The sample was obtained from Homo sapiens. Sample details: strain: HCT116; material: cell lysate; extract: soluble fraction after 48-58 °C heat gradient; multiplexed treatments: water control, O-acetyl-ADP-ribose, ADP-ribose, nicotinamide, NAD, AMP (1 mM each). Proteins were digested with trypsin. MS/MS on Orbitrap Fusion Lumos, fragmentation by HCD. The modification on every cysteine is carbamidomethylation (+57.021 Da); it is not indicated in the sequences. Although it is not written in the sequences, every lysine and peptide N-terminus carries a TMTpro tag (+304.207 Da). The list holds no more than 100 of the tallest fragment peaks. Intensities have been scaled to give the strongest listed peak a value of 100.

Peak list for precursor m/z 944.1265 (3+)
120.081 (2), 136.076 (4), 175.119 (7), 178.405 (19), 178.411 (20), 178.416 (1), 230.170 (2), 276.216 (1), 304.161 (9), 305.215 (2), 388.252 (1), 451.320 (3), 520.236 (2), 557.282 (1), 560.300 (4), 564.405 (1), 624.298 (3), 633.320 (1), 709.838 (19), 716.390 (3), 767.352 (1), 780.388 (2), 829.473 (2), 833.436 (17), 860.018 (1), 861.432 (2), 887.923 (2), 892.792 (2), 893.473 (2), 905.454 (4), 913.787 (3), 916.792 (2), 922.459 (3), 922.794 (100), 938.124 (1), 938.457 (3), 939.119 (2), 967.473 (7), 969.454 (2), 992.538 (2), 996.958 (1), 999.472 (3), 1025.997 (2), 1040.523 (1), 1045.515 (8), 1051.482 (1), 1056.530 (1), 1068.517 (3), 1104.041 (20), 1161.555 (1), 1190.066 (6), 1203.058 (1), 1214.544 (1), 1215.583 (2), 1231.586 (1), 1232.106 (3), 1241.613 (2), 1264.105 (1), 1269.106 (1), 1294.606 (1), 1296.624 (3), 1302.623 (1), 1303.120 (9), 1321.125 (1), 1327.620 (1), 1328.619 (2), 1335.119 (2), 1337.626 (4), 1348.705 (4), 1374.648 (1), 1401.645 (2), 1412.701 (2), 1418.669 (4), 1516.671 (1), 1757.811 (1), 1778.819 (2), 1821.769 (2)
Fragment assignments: 136.076 (Imm-Y) | 175.119 (y1) | 304.161 (y2) | 305.215 (cleaved tag) | 520.236 (y4) | 560.300 (b3-64) | 624.298 (b3) | 633.320 (y5) | 709.838 (y12^2) | 716.390 (b5-64) | 767.352 (y13^2) | 780.388 (b5) | 829.473 (b6-64) | 833.436 (y7) | 887.923 (y16^2) | 893.473 (b6) | 922.794 (precursor-64^3) | 938.124 (precursor-18^3) | 938.457 (precursor-17^3) | 969.454 (y17^2) | 992.538 (b7-64) | 999.472 (b16^2) | 1025.997 (y18^2) | 1045.515 (y9) | 1056.530 (b7) | 1104.041 (y20^2) | 1161.555 (y21^2) | 1190.066 (y22^2) | 1241.613 (y11-17) | 1264.105 (b21^2) | 1328.619 (b22^2) | 1348.705 (b11-64) | 1401.645 (y12-17) | 1412.701 (b11) | 1418.669 (y12) | 1516.671 (y13-17) | 1757.811 (y16-17)
Rank 1: M(ox)GDGVLYGALDCGRPDSLLSEER (confident, 99%)
PTMs: oxidation on M1 | Calculated mass: 2829.3598 Da | Backbone bonds with an ion: 14 of 22 | Species: Homo sapiens | Termini: one end was not made by the enzyme | Order taken from the database: G4-V5, G8-L10, C12-R14, P15-D16, S17-L18, S20-E21